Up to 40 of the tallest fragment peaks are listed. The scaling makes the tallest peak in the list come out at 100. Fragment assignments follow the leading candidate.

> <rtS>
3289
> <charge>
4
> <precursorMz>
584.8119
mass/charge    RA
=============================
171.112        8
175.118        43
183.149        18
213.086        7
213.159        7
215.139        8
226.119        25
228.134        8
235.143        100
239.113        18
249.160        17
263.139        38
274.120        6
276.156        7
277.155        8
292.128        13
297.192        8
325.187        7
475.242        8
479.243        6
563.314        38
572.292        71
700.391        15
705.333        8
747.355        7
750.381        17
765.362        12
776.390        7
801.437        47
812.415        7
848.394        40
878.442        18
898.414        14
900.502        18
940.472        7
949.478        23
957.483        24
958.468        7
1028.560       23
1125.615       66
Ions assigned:
- internal AV, 171.112
- y1, 175.118
- internal IV, 213.159
- internal APG, 226.119
- internal GAV, 228.134
- a2, 235.143
- internal TH, 239.113
- internal YI-28, 249.160
- b2, 263.139
- internal YI, 277.155
- internal PGAV, 325.187
- y3, 475.242
- y10^2, 563.314
- y4, 572.292
- y5, 700.391
- y6, 801.437
- y16^2, 812.415
- y7, 900.502
- y9, 1028.560
- y10, 1125.615
Sequences that fit:
- VYIVTHGGGQQAPGAVTKPYHR | 90%
Modifications: none | Mass error: -0.0 ppm | Share of listed intensity explained: 69% | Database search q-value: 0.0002 | Protein's organism: Mus musculus | Observed mass: 2335.218 Da

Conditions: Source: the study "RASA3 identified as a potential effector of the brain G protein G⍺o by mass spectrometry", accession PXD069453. The analysed material came from Mus musculus. The sample: material: whole brain lysate immunoprecipitate; treatment: anti-Gαo IP, GDP; dose: 100 µM nucleotide; extract: gel plug in-gel tryptic digest. The protein sample was treated with trypsin for digestion. Spectra were recorded on Q Exactive Plus using HCD fragmentation.